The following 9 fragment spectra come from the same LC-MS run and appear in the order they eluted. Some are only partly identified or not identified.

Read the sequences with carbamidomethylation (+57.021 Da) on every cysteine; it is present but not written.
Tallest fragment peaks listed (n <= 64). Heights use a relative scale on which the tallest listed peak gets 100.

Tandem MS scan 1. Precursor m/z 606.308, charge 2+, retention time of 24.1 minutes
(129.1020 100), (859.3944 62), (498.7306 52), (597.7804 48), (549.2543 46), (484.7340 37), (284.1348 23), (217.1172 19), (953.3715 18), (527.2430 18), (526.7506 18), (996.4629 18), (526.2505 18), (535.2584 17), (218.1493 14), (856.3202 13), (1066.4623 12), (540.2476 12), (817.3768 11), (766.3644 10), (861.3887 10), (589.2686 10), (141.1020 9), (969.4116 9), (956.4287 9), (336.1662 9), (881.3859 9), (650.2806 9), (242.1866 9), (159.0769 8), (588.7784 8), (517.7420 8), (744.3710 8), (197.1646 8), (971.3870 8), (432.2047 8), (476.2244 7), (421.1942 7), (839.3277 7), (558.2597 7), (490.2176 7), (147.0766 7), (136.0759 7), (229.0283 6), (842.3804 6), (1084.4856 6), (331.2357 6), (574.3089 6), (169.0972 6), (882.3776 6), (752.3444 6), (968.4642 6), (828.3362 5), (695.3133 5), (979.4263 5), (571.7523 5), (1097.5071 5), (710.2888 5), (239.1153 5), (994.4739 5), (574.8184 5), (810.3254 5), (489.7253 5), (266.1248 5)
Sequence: KM[+15.9949]QAYQDIKA [very likely]
Labelled peaks:
(129.1020 100) [?], (859.3944 62) [?], (498.7306 52) [?], (597.7804 48) [?], (549.2543 46) [?], (484.7340 37) [?], (284.1348 23) [?], (217.1172 19) [?], (953.3715 18) [?], (527.2430 18) [?], (526.7506 18) [?], (996.4629 18) [?], (526.2505 18) [?], (535.2584 17) [?], (218.1493 14) [y2], (856.3202 13) [?], (1066.4623 12) [?], (540.2476 12) [?], (817.3768 11) [?], (766.3644 10) [b6], (861.3887 10) [?], (589.2686 10) [?], (141.1020 9) [?], (969.4116 9) [?], (956.4287 9) [?], (336.1662 9) [?], (881.3859 9) [b7], (650.2806 9) [?], (242.1866 9) [?], (159.0769 8) [?], (588.7784 8) [?], (517.7420 8) [?], (744.3710 8) [?], (197.1646 8) [?], (971.3870 8) [?], (432.2047 8) [?], (476.2244 7) [?], (421.1942 7) [?], (839.3277 7) [?], (558.2597 7) [?], (490.2176 7) [?], (147.0766 7) [?], (136.0759 7) [Y immonium], (229.0283 6) [?], (842.3804 6) [?], (1084.4856 6) [?], (331.2357 6) [y3], (574.3089 6) [y5], (169.0972 6) [?], (882.3776 6) [?], (752.3444 6) [?], (968.4642 6) [?], (828.3362 5) [?], (695.3133 5) [?], (979.4263 5) [?], (571.7523 5) [?], (1097.5071 5) [?], (710.2888 5) [?], (239.1153 5) [?], (994.4739 5) [b8], (574.8184 5) [?], (810.3254 5) [?], (489.7253 5) [?], (266.1248 5) [?]
Another precursor seems to contribute: KLNECVDHTP, charge 2, m/z 606.79; its peaks: y2 217.1172, b2 242.1866, b6 744.3710, y8 971.3870, b8 996.4629, b9 1097.5071

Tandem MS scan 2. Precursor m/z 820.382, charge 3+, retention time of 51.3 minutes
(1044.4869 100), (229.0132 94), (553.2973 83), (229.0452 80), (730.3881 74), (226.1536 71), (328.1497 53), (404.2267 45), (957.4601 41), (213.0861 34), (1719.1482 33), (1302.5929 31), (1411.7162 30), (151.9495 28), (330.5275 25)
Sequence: KFQPASAPAEDCISSSTEPKPDP [very likely]
Labelled peaks:
(1044.4869 100) [y10], (229.0132 94) [?], (553.2973 83) [y5], (229.0452 80) [?], (730.3881 74) [b7], (226.1536 71) [PK internal], (328.1497 53) [y3], (404.2267 45) [b3], (957.4601 41) [y9], (213.0861 34) [y2-H2O], (1719.1482 33) [?], (1302.5929 31) [b12], (1411.7162 30) [?], (151.9495 28) [?], (330.5275 25) [?]

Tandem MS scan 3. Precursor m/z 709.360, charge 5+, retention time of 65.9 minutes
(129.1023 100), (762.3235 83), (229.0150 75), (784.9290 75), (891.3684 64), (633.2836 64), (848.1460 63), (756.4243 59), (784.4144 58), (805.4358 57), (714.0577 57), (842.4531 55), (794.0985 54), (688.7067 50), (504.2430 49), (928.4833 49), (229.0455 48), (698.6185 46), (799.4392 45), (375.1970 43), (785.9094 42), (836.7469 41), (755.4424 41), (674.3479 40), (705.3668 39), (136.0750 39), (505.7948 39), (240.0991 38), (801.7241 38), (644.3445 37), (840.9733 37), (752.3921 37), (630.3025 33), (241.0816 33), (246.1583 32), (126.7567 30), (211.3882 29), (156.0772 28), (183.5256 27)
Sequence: KLNLSSRIRQLEEEKNSLQEQQEEEEEAR [very likely]
Labelled peaks:
(129.1023 100) [?], (762.3235 83) [y6], (229.0150 75) [?], (784.9290 75) [?], (891.3684 64) [y7], (633.2836 64) [y5], (848.1460 63) [?], (756.4243 59) [b19³⁺], (784.4144 58) [?], (805.4358 57) [?], (714.0577 57) [?], (842.4531 55) [?], (794.0985 54) [?], (688.7067 50) [?], (504.2430 49) [y4], (928.4833 49) [?], (229.0455 48) [?], (698.6185 46) [?], (799.4392 45) [b20³⁺], (375.1970 43) [y3], (785.9094 42) [?], (836.7469 41) [?], (755.4424 41) [?], (674.3479 40) [?], (705.3668 39) [?], (136.0750 39) [?], (505.7948 39) [?], (240.0991 38) [?], (801.7241 38) [?], (644.3445 37) [?], (840.9733 37) [?], (752.3921 37) [?], (630.3025 33) [?], (241.0816 33) [?], (246.1583 32) [y2], (126.7567 30) [?], (211.3882 29) [?], (156.0772 28) [?], (183.5256 27) [?]

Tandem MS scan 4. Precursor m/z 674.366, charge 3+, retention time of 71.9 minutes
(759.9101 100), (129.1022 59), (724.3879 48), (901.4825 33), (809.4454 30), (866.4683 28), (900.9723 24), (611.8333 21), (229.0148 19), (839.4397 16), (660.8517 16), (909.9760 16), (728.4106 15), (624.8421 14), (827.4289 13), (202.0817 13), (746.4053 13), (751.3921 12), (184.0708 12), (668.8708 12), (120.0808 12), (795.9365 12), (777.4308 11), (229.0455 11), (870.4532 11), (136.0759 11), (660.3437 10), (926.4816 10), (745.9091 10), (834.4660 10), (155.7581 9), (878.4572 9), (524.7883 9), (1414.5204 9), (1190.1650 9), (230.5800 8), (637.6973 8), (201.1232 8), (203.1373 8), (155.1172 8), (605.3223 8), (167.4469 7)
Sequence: KALTTM[+15.9949]GFRLSPQAVNSIA [very likely]
Labelled peaks:
(759.9101 100) [b14²⁺], (129.1022 59) [?], (724.3879 48) [b13²⁺], (901.4825 33) [b17-NH3²⁺], (809.4454 30) [b15²⁺], (866.4683 28) [b16²⁺], (900.9723 24) [b17-H2O²⁺], (611.8333 21) [b11²⁺], (229.0148 19) [?], (839.4397 16) [?], (660.8517 16) [?], (909.9760 16) [b17²⁺], (728.4106 15) [?], (624.8421 14) [?], (827.4289 13) [?], (202.0817 13) [NS internal], (746.4053 13) [?], (751.3921 12) [b14-NH3²⁺], (184.0708 12) [NS-H2O internal], (668.8708 12) [?], (120.0808 12) [F immonium], (795.9365 12) [?], (777.4308 11) [?], (229.0455 11) [?], (870.4532 11) [?], (136.0759 11) [?], (660.3437 10) [?], (926.4816 10) [?], (745.9091 10) [?], (834.4660 10) [?], (155.7581 9) [?], (878.4572 9) [?], (524.7883 9) [?], (1414.5204 9) [?], (1190.1650 9) [?], (230.5800 8) [?], (637.6973 8) [?], (201.1232 8) [LS internal], (203.1373 8) [y2], (155.1172 8) [?], (605.3223 8) [?], (167.4469 7) [?]

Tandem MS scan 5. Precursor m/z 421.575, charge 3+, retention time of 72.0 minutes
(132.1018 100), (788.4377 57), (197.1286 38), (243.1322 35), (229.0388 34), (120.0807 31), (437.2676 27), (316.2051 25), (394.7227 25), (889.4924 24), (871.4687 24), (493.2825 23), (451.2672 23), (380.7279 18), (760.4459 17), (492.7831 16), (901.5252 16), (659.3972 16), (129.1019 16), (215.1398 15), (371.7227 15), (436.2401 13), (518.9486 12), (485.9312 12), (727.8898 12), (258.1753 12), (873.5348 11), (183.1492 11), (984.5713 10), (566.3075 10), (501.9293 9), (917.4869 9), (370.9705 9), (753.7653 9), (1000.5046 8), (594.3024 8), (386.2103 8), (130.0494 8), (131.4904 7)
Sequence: KRNFLELTEL [very likely]
Labelled peaks:
(132.1018 100) [y1], (788.4377 57) [b6], (197.1286 38) [LT-H2O internal], (243.1322 35) [y2-H2O], (229.0388 34) [?], (120.0807 31) [F immonium], (437.2676 27) [?], (316.2051 25) [?], (394.7227 25) [b6²⁺], (889.4924 24) [?], (871.4687 24) [?], (493.2825 23) [b8-NH3²⁺], (451.2672 23) [b7²⁺], (380.7279 18) [?], (760.4459 17) [a6], (492.7831 16) [b8-H2O²⁺], (901.5252 16) [b7], (659.3972 16) [b5], (129.1019 16) [?], (215.1398 15) [LT internal], (371.7227 15) [?], (436.2401 13) [?], (518.9486 12) [?], (485.9312 12) [?], (727.8898 12) [?], (258.1753 12) [?], (873.5348 11) [?], (183.1492 11) [?], (984.5713 10) [b8-H2O], (566.3075 10) [b9²⁺], (501.9293 9) [?], (917.4869 9) [?], (370.9705 9) [?], (753.7653 9) [?], (1000.5046 8) [?], (594.3024 8) [?], (386.2103 8) [b6-NH3²⁺], (130.0494 8) [?], (131.4904 7) [?]

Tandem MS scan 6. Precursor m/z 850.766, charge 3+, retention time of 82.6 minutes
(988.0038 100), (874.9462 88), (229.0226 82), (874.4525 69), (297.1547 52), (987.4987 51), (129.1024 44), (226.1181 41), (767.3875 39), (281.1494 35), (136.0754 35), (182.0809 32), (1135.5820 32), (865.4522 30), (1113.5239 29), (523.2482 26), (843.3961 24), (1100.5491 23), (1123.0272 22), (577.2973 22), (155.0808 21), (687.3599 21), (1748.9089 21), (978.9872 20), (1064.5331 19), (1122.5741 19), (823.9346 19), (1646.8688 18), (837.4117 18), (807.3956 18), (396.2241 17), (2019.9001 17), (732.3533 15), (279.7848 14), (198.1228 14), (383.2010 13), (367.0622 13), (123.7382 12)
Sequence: KRISGGSGSGSSPFLDLTPEPGAAVY [very likely]
Labelled peaks:
(988.0038 100) [b20²⁺ M+1], (874.9462 88) [b18²⁺ M+1], (229.0226 82) [?], (874.4525 69) [b18²⁺], (297.1547 52) [PGAA internal], (987.4987 51) [b20²⁺], (129.1024 44) [?], (226.1181 41) [PGA internal], (767.3875 39) [b16²⁺], (281.1494 35) [y2], (136.0754 35) [Y immonium], (182.0809 32) [y1], (1135.5820 32) [b24²⁺], (865.4522 30) [b18-H2O²⁺], (1113.5239 29) [?], (523.2482 26) [PEPGAA internal], (843.3961 24) [?], (1100.5491 23) [?], (1123.0272 22) [?], (577.2973 22) [y6], (155.0808 21) [?], (687.3599 21) [?], (1748.9089 21) [?], (978.9872 20) [b20-NH3²⁺], (1064.5331 19) [b22²⁺], (1122.5741 19) [?], (823.9346 19) [b17²⁺], (1646.8688 18) [?], (837.4117 18) [?], (807.3956 18) [?], (396.2241 17) [PGAAV internal], (2019.9001 17) [?], (732.3533 15) [?], (279.7848 14) [?], (198.1228 14) [?], (383.2010 13) [?], (367.0622 13) [?], (123.7382 12) [?]

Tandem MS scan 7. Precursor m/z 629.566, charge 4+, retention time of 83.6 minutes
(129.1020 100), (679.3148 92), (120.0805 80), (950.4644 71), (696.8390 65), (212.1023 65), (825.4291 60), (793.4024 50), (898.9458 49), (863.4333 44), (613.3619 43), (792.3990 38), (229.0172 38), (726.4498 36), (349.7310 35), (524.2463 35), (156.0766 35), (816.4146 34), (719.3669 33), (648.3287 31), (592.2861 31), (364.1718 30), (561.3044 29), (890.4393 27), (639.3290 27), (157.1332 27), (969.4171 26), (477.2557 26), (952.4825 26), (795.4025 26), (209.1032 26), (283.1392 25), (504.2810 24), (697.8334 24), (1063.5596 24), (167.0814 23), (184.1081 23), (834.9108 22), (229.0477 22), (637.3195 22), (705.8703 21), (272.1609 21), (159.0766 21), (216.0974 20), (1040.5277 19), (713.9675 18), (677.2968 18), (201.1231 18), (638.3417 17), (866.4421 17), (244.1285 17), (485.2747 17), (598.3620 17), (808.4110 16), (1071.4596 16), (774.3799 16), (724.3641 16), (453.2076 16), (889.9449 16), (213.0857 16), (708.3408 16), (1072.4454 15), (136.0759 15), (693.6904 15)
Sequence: KSSRSQLDLFDDVGTFASGPPKY [very likely]
Labelled peaks:
(129.1020 100) [?], (679.3148 92) [?], (120.0805 80) [F immonium], (950.4644 71) [y9-NH3], (696.8390 65) [b12²⁺], (212.1023 65) [?], (825.4291 60) [?], (793.4024 50) [?], (898.9458 49) [b16²⁺], (863.4333 44) [?], (613.3619 43) [?], (792.3990 38) [?], (229.0172 38) [?], (726.4498 36) [?], (349.7310 35) [?], (524.2463 35) [?], (156.0766 35) [?], (816.4146 34) [b15-H2O²⁺], (719.3669 33) [y7], (648.3287 31) [y6], (592.2861 31) [?], (364.1718 30) [?], (561.3044 29) [y5], (890.4393 27) [b16-NH3²⁺], (639.3290 27) [b11²⁺], (157.1332 27) [?], (969.4171 26) [?], (477.2557 26) [?], (952.4825 26) [?], (795.4025 26) [?], (209.1032 26) [?], (283.1392 25) [?], (504.2810 24) [y4], (697.8334 24) [?], (1063.5596 24) [?], (167.0814 23) [?], (184.1081 23) [?], (834.9108 22) [?], (229.0477 22) [?], (637.3195 22) [?], (705.8703 21) [?], (272.1609 21) [?], (159.0766 21) [?], (216.0974 20) [ASG internal], (1040.5277 19) [?], (713.9675 18) [?], (677.2968 18) [?], (201.1231 18) [?], (638.3417 17) [?], (866.4421 17) [y8], (244.1285 17) [y4-NH3²⁺], (485.2747 17) [?], (598.3620 17) [?], (808.4110 16) [?], (1071.4596 16) [?], (774.3799 16) [?], (724.3641 16) [?], (453.2076 16) [?], (889.9449 16) [b16-H2O²⁺], (213.0857 16) [?], (708.3408 16) [?], (1072.4454 15) [?], (136.0759 15) [Y immonium], (693.6904 15) [?]
Another precursor seems to contribute: KKVADALTNAVAHVDDM[+15.9949]PNALSALSDLHAH, charge 5, m/z 628.92; its peaks: y1 156.0766, y3 364.1718, y4 477.2557, y5 592.2861, y6 679.3148, b7 726.4498, y7 792.3990, y8 863.4333, y10 1063.5596

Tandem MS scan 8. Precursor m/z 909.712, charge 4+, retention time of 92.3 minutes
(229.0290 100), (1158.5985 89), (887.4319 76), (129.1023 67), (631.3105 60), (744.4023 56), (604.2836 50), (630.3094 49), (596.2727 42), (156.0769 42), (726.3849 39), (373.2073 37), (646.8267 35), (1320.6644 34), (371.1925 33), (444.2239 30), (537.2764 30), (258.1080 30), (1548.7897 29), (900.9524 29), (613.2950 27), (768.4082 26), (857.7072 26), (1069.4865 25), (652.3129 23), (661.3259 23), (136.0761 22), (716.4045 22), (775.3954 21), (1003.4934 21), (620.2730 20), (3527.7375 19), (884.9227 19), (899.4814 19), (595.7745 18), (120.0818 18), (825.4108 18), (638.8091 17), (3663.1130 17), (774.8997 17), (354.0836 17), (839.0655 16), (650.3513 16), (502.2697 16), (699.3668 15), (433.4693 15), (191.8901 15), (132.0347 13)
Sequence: KEDSKLDYNNIPTVVFSHPPIGTVGLTEDEAIH [toss-up]
Labelled peaks:
(229.0290 100) [?], (1158.5985 89) [y22²⁺], (887.4319 76) [?], (129.1023 67) [?], (631.3105 60) [?], (744.4023 56) [?], (604.2836 50) [b10²⁺], (630.3094 49) [?], (596.2727 42) [?], (156.0769 42) [y1], (726.3849 39) [?], (373.2073 37) [?], (646.8267 35) [?], (1320.6644 34) [?], (371.1925 33) [?], (444.2239 30) [?], (537.2764 30) [?], (258.1080 30) [?], (1548.7897 29) [y15], (900.9524 29) [?], (613.2950 27) [?], (768.4082 26) [?], (857.7072 26) [?], (1069.4865 25) [?], (652.3129 23) [b11-NH3²⁺], (661.3259 23) [?], (136.0761 22) [Y immonium], (716.4045 22) [?], (775.3954 21) [y15²⁺ M+1], (1003.4934 21) [?], (620.2730 20) [?], (3527.7375 19) [?], (884.9227 19) [?], (899.4814 19) [?], (595.7745 18) [b10-NH3²⁺], (120.0818 18) [F immonium], (825.4108 18) [?], (638.8091 17) [?], (3663.1130 17) [?], (774.8997 17) [y15²⁺], (354.0836 17) [?], (839.0655 16) [?], (650.3513 16) [?], (502.2697 16) [?], (699.3668 15) [?], (433.4693 15) [?], (191.8901 15) [?], (132.0347 13) [?]

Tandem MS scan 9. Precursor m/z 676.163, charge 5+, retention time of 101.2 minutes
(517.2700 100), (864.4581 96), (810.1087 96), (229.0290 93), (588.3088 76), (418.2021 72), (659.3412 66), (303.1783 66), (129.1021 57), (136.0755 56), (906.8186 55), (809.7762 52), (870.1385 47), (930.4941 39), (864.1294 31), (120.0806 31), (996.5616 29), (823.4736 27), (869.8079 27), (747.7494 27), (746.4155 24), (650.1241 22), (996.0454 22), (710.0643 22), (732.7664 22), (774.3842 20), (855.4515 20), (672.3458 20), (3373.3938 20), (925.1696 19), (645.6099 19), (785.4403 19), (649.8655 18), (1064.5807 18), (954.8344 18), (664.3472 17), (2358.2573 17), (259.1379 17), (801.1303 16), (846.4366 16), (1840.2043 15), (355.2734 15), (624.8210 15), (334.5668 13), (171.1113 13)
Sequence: KLLYNNVSNFGRLASTLVHLGEYQAAVDGAR [very likely]
Labelled peaks:
(517.2700 100) [y5], (864.4581 96) [?], (810.1087 96) [b22³⁺ M+1], (229.0290 93) [?], (588.3088 76) [y6], (418.2021 72) [y4], (659.3412 66) [y7], (303.1783 66) [y3], (129.1021 57) [?], (136.0755 56) [Y immonium], (906.8186 55) [b24³⁺], (809.7762 52) [b22³⁺], (870.1385 47) [?], (930.4941 39) [b25³⁺], (864.1294 31) [b23³⁺], (120.0806 31) [F immonium], (996.5616 29) [?], (823.4736 27) [?], (869.8079 27) [?], (747.7494 27) [b20³⁺], (746.4155 24) [b6], (650.1241 22) [?], (996.0454 22) [b18²⁺], (710.0643 22) [b19³⁺], (732.7664 22) [?], (774.3842 20) [?], (855.4515 20) [?], (672.3458 20) [?], (3373.3938 20) [?], (925.1696 19) [?], (645.6099 19) [?], (785.4403 19) [?], (649.8655 18) [?], (1064.5807 18) [b19²⁺], (954.8344 18) [?], (664.3472 17) [?], (2358.2573 17) [?], (259.1379 17) [y5²⁺], (801.1303 16) [?], (846.4366 16) [?], (1840.2043 15) [?], (355.2734 15) [b3], (624.8210 15) [?], (334.5668 13) [?], (171.1113 13) [LG internal]

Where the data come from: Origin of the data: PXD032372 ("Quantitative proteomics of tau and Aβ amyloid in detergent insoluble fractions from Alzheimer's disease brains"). The sample was obtained from Homo sapiens. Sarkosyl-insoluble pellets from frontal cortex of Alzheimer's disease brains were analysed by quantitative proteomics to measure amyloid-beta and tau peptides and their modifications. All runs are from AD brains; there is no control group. Recorded for this sample: material: frontal cortex; clinical group: Alzheimer's disease. Cleavage enzyme: Lys-N. Run on Orbitrap Eclipse, fragmented with HCD.